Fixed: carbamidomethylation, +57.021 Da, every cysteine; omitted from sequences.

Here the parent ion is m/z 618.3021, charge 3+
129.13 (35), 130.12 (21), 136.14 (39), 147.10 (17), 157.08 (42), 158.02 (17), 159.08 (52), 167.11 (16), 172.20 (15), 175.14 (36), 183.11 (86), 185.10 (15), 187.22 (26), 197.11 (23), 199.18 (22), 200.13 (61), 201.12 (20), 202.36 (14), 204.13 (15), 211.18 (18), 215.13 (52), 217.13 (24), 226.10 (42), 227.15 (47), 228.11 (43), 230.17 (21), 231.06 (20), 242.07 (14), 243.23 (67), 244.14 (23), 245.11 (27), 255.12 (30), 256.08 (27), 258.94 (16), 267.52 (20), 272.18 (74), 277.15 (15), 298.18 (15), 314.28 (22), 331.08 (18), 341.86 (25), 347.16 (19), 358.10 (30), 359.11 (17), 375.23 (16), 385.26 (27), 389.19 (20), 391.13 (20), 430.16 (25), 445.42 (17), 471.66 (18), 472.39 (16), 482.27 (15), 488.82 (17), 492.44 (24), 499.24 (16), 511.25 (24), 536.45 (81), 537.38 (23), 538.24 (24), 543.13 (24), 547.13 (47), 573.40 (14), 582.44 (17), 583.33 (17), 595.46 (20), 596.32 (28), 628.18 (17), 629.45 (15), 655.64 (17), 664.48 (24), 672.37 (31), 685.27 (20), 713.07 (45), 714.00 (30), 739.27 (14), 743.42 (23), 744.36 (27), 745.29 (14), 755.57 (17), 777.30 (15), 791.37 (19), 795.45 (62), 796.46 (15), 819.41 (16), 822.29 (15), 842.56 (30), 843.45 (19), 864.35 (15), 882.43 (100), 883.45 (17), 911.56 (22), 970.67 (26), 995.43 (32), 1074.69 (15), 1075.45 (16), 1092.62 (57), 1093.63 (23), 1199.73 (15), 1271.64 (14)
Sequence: AQMVFSPPLSGSDTYPR
Est. probability: 99%
Next best: nothing close
PTMs: none | Elemental formula: C82H125N21O26S | Monoisotopic mass: 1851.8825 Da | Matched intensity: 33% | Bond coverage: 10 of 16 | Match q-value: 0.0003 | Neutral mass: 1851.884 Da | Order not fixed by the main ion series: A1-Q2, V4-S6, G11-D13, T14-Y15
Interpreted peaks:
mz,ion
136.14,immonium Y
172.20,a2
175.14,y1
183.11,b2-NH3
200.13,b2
272.18,y2
331.08,b3
536.45,y4
537.38,y4 M+1
547.13,y10^2
595.46,y11^2
743.42,b7-H2O
744.36,b7-NH3
745.29,b7-NH3 M+1
791.37,b15^2
795.45,y7
796.46,y7 M+1
882.43,y8
883.45,y8 M+1
995.43,y9
1092.62,y10
1093.63,y10 M+1

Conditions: Origin (species): Rattus norvegicus. Sample conditions: material: cortical neuron lysate; time: 7 days in vitro; extract: GST-14-3-3 epsilon pull-down. Proteins were cut into peptides with trypsin. These spectra were measured on Orbitrap Fusion. Fragments were measured at unit resolution, so match them within 0.5 m/z.